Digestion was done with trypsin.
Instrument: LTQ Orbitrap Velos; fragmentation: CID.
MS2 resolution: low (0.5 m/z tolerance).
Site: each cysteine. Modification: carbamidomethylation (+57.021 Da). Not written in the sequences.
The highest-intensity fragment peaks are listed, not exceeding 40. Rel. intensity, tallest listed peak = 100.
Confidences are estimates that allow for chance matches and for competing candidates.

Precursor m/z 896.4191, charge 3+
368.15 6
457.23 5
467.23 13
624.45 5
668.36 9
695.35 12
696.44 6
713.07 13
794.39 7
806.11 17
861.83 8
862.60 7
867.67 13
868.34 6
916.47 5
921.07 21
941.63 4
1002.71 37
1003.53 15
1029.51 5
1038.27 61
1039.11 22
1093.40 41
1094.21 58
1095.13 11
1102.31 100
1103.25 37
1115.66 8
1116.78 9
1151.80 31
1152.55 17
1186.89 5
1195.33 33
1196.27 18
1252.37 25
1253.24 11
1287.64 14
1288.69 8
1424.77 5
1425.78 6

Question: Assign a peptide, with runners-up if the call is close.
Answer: SPNSVQAYVMGEHGDSSFVAYSNIK
Est. probability: 0.99

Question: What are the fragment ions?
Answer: {"368.15": "b4-H2O", "457.23": "a5", "467.23": "b5-H2O", "624.45": "y5", "695.35": "y6", "696.44": "y6 M+1", "713.07": "y13^2", "794.39": "y7", "806.11": "y15^2", "867.67": "y24^3", "921.07": "y17^2", "941.63": "y8", "1002.71": "y18^2", "1038.27": "y19^2", "1102.31": "y20^2", "1115.66": "y10", "1151.80": "y21^2", "1195.33": "y22^2", "1252.37": "y23^2", "1287.64": "y12", "1288.69": "y12 M+1", "1424.77": "y13"}

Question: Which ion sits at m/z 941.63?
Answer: The peak at m/z 941.63 belongs to y8, i.e. the last 8 residues (FVAYSNIK), charge 1+.

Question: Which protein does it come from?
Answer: L-lactate dehydrogenase (ldh, P0C0J2, Mesomycoplasma hyopneumoniae), residues 164 to 188.

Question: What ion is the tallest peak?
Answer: m/z 1102.31 is labelled y20^2, which refers to the last 20 residues (QAYVMGEHGDSSFVAYSNIK), charge 2+.

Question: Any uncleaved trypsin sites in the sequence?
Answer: Missed sites: 0.